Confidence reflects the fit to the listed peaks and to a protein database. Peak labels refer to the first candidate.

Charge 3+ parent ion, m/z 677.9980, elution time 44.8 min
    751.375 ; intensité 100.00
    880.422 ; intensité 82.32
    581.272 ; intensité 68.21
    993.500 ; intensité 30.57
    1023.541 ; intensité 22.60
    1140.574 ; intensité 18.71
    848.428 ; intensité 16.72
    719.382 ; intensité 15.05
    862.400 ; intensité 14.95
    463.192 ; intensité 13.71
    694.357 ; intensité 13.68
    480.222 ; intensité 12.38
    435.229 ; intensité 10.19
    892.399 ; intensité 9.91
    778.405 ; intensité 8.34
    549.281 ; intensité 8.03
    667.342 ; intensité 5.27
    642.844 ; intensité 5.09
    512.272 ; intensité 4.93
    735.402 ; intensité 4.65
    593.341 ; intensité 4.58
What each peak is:
mz,ion
480.222,y3 +W[Dioxidation]SR
581.272,y4 +T
694.357,y5 +I
751.375,y6 +G
880.422,y7 +E
993.500,y8 +L
1140.574,y9 +F
435.229,b4
892.399,b8
463.192,y3-NH3
862.400,y7-H2O
Putative peptide: GYITAQEEFLEGITW[Dioxidation]SR (fairly confident)
PTMs: dioxidation on W15
Molecular formula: C91H134N22O31
Monoisotopic mass: 2030.9585 Da
Error: +6.7 ppm
Matched intensity: 80%
Bond coverage: 8 of 16
Precursor neutral mass: 2030.972 Da
Order not shown by the fragments: G1-T4, A5-E8, W15-R17

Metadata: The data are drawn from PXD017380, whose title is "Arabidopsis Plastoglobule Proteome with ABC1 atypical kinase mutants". Species: Arabidopsis thaliana. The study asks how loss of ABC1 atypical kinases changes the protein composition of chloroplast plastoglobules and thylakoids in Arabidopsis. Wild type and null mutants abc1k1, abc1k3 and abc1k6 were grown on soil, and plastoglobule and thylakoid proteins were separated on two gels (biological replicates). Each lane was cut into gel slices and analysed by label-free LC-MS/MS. Recorded for this sample: strain: Col-0; time: 2.5 weeks growth; medium: soil, 16 hour photoperiod. enzyme=trypsin. Measured on Q Exactive.